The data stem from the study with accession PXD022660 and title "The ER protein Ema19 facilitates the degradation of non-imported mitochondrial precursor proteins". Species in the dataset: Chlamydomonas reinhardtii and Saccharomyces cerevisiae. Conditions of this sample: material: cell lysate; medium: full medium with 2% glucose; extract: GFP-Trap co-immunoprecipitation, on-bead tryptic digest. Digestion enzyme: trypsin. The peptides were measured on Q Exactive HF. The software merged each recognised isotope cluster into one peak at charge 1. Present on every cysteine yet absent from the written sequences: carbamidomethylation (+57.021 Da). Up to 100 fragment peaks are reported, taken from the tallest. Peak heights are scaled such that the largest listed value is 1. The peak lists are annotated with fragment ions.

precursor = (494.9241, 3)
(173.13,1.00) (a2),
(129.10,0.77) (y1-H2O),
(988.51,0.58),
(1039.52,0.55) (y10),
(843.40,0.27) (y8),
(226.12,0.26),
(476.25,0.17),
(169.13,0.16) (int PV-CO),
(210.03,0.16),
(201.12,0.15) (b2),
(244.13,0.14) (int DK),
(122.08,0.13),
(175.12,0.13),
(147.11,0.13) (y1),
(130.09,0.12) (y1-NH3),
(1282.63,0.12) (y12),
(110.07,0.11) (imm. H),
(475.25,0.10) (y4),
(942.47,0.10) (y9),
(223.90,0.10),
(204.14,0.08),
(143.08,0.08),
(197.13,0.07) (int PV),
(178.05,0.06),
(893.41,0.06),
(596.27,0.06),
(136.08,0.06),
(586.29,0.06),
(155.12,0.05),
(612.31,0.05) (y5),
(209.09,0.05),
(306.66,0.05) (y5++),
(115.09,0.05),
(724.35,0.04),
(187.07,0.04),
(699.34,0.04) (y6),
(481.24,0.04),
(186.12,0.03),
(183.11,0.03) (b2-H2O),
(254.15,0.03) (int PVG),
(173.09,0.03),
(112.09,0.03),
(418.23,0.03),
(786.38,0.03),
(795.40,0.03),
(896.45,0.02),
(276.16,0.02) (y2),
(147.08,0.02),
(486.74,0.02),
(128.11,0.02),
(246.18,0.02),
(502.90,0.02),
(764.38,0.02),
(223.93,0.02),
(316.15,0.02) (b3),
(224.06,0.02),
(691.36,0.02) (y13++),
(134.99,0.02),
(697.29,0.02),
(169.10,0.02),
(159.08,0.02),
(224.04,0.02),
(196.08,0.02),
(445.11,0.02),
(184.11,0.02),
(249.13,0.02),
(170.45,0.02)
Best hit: TVDKPVGSSHAQEK
Match confidence: firm
Mods: none | Chemical formula: C62H103N19O23 | Monoisotopic mass: 1481.7474 Da | Error: +2.1 ppm | From protein: Dilute domain-containing protein YPR089W (YPR089W, O13585) | Residues: 14-27 | Taxon: Saccharomyces cerevisiae | Precursor neutral mass: 1481.750 Da